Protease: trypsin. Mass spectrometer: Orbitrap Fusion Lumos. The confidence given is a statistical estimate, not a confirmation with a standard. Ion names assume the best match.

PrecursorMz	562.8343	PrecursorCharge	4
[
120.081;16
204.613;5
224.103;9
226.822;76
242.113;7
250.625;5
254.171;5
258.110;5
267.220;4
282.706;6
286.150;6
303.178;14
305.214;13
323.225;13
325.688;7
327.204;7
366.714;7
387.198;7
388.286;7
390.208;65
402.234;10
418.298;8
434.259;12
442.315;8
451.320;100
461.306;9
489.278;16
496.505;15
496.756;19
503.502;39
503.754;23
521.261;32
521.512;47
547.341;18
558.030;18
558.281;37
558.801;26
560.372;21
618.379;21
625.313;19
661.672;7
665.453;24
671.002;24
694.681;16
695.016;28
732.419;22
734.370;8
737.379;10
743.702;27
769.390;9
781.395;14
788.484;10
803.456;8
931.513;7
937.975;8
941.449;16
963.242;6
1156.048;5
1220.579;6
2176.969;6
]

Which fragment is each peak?
451.320 y1+, 665.453 y3+, 732.419 b4+, 618.379 b3+, 547.341 b2+, 305.214 tag ion, 434.259 b1+, 224.103 int. PSG-H2O, 803.456 b5+, 931.513 b6+, 242.113 int. PSG, 282.706 y2++

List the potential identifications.
[TMTpro]-EIANAQQGLPSGITLK[TMTpro] [confident, 99%]